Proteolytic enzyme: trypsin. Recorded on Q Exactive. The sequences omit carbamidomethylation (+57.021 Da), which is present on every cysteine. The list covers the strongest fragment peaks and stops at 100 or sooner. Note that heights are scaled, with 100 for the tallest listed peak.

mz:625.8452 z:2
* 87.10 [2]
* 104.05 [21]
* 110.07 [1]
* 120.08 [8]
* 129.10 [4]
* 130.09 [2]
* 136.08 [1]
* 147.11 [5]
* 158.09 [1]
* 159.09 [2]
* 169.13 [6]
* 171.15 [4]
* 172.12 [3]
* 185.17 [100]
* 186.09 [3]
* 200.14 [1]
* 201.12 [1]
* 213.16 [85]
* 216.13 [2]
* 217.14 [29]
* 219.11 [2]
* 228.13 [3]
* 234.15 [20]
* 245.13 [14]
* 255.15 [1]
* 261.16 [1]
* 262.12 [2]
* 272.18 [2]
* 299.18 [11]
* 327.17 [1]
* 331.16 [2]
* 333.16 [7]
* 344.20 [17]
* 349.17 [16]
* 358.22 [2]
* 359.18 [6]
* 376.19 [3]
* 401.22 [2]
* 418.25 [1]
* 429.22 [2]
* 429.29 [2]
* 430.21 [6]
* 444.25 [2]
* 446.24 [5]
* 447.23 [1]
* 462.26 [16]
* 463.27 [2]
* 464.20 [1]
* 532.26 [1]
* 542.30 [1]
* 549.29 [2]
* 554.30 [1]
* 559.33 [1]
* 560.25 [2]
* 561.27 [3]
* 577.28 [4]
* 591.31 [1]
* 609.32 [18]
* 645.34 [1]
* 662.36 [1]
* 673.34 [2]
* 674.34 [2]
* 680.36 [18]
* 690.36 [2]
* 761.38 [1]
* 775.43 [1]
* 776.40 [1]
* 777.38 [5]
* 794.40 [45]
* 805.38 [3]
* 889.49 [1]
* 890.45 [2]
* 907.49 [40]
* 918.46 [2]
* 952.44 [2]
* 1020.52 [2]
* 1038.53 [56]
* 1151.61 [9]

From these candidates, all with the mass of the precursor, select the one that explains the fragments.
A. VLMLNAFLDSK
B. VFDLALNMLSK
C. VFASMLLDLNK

The answer is A.

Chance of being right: 99%
Identified fragments:
imm. M: 104.05
imm. F: 120.08
y1-H2O: 129.10
y1-NH3: 130.09
y1: 147.11
int. NA-CO: 158.09
a2: 185.17
int. NA: 186.09
int. LN-CO: 200.14
b2: 213.16
y2-H2O: 216.13
int. LM-CO: 217.14
int. AF: 219.11
int. LN: 228.13
y2: 234.15
int. LM: 245.13
int. FL: 261.16
y3-H2O: 331.16
int. NAF: 333.16
b3: 344.20
y3: 349.17
int. LML: 358.22
int. MLN: 359.18
int. FLD: 376.19
int. MLNA: 430.21
y4-H2O: 444.25
int. LNAF: 446.24
int. AFLD: 447.23
y4: 462.26
y4 isotope: 463.27
b5-NH3: 554.30
y5-H2O: 591.31
y5: 609.32
y6-H2O: 662.36
y6: 680.36
y7-H2O: 776.40
y7-NH3: 777.38
y7: 794.40
y8-NH3: 890.45
y8: 907.49
y9-H2O: 1020.52
y9: 1038.53
y10: 1151.61